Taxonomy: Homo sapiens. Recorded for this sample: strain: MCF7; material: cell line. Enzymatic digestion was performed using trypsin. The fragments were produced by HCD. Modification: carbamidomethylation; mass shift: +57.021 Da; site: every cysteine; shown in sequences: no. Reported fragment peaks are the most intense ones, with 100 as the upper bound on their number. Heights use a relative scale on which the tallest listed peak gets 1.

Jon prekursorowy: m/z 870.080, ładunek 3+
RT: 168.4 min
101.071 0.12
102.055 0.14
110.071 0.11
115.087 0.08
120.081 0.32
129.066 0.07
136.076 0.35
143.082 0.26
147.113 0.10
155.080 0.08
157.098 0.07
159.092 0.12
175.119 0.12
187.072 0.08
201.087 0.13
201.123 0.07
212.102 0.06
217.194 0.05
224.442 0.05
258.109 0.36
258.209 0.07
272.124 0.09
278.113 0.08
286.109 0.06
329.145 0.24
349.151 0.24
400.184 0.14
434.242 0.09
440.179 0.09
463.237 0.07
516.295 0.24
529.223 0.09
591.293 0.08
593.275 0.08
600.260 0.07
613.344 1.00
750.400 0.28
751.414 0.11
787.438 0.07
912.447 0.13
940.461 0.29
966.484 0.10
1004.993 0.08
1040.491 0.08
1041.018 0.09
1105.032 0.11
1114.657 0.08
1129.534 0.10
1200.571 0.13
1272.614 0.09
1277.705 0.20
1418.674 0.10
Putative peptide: AAEGAEAQ(deam)GFSGLFAAYTDHPPPFR
Reliability: 0.70
Alternative assignments: AAEGAEAQGFSGLFAAYTDHPPPFR with an M+1 precursor - 0.25
From protein: Vacuolar protein sorting-associated protein 18 homolog (VPS18, Q9P253)
Location: 235-259
Organism: Homo sapiens
Precursor neutral mass: 2607.218 Da
Explained peaks, assuming the first: 101.071 (internal-GA-CO) | 102.055 (immonium E) | 110.071 (immonium H) | 115.087 (a2+) | 120.081 (immonium F) | 129.066 (internal-GA) | 136.076 (immonium Y) | 143.082 (b2+) | 175.119 (y1+) | 187.072 (internal-EG) | 201.087 (internal-AE) | 258.109 (internal-AEG) | 272.124 (b3+) | 329.145 (b4+) | 349.151 (internal-GFSG) | 400.184 (b5+) | 516.295 (y4+) | 529.223 (b6+) | 600.260 (b7+) | 613.344 (y5+) | 750.400 (y6+) | 940.461 (y17++) | 966.484 (y8+) | 1004.993 (y18++) | 1040.491 (y19++) | 1105.032 (y20++) | 1129.534 (y9+) | 1200.571 (y10+) | 1418.674 (y12+)